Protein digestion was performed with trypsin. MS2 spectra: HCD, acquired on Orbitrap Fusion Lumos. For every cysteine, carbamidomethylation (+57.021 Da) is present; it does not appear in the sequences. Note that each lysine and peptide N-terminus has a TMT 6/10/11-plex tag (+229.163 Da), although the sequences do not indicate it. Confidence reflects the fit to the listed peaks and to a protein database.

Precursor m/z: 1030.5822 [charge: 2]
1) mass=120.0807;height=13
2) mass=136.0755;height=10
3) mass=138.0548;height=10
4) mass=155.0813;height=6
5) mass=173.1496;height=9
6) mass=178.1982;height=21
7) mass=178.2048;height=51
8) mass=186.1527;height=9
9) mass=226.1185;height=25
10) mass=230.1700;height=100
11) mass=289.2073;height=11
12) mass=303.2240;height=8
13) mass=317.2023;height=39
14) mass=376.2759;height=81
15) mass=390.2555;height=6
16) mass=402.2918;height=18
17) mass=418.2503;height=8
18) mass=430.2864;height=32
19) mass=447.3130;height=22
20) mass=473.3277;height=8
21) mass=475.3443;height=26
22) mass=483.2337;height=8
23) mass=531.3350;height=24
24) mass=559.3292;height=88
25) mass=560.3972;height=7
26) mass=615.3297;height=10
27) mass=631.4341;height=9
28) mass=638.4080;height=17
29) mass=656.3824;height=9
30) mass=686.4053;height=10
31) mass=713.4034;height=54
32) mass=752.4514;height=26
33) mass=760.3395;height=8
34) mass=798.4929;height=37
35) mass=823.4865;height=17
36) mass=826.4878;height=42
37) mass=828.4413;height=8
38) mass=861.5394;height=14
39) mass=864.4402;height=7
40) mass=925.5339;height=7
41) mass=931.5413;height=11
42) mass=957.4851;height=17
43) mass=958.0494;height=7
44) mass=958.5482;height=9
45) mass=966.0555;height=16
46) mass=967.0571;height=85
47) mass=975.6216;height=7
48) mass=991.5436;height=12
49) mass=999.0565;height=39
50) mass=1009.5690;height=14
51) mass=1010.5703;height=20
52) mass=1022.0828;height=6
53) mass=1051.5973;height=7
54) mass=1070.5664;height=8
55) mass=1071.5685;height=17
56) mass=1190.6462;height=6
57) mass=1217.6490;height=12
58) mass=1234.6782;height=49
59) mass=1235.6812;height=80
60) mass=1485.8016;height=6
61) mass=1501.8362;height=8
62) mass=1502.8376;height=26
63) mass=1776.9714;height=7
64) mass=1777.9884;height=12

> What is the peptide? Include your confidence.
SLEPGIPQWANYVK
Probability: 0.99

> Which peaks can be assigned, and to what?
[(136.0755, "Y immonium"), (155.0813, "PG internal"), (226.1185, "PQ internal"), (230.1700, "cleaved tag"), (289.2073, "a1"), (317.2023, "b1"), (376.2759, "y1"), (402.2918, "a2"), (430.2864, "b2"), (475.3443, "y2"), (483.2337, "PQWA internal"), (531.3350, "a3"), (559.3292, "b3"), (638.4080, "y3"), (656.3824, "b4"), (713.4034, "b5"), (752.4514, "y4"), (760.3395, "PQWANY internal"), (798.4929, "a6"), (823.4865, "y5"), (826.4878, "b6"), (1009.5690, "y6"), (1051.5973, "b8"), (1217.6490, "y8-NH3"), (1234.6782, "y8"), (1501.8362, "y11")]

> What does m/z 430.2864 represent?
That peak, m/z 430.2864, is b2: the first 2 residues (SL), charge 1+.

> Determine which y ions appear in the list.
y1, y2, y3, y4, y5, y6, y8 and y11.

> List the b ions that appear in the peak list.
b1, b2, b3, b4, b5, b6 and b8.

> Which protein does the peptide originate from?
Galactokinase (Galk1, Q9R0N0), residues 98 to 111.